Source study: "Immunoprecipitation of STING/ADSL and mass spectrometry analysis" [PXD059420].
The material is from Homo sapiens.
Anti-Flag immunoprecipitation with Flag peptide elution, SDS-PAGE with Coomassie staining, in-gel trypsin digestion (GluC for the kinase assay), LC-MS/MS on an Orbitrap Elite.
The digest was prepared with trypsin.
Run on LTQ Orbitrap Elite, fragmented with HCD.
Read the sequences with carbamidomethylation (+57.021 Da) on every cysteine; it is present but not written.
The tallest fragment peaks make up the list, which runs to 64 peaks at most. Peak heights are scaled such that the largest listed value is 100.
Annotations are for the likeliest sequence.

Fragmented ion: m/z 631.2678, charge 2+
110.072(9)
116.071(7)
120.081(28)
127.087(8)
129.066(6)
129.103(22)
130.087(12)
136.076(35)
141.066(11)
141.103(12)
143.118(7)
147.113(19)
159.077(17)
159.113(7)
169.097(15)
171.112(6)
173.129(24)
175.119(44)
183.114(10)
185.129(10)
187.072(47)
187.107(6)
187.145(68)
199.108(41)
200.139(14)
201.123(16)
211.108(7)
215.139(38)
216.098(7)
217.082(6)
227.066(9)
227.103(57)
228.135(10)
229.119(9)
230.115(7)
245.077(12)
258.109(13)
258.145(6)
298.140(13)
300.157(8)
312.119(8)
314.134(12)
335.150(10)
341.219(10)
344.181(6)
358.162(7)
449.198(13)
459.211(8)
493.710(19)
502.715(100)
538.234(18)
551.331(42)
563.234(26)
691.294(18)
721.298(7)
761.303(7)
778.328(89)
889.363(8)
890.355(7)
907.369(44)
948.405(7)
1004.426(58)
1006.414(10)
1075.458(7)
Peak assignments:
- AP-CO internal, 141.103
- a2, 159.077
- AP internal, 169.097
- y1, 175.119
- b2, 187.072
- PE-CO internal, 199.108
- SQ internal, 216.098
- ES internal, 217.082
- PE internal, 227.103
- a3, 230.115
- b3, 258.109
- APE internal, 298.140
- PES internal, 314.134
- y2, 335.150
- y3, 449.198
- y8-H2O^2+, 493.710
- y8^2+, 502.715
- y9^2+, 538.234
- y4, 563.234
- y5, 691.294
- y6-NH3, 761.303
- y6, 778.328
- y7-H2O, 889.363
- y7, 907.369
- y8, 1004.426
- y9, 1075.458
Peptide: ADAPESQNNCR (0.99)
Monoisotopic mass: 1260.5153 Da | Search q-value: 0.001 | From protein: Stimulator of interferon genes protein (STING1, Q86WV6) | Position in protein: 300-310 | Protein's organism: Homo sapiens | Termini: one end was not made by the enzyme | Residues whose order the peaks leave open: A1-D2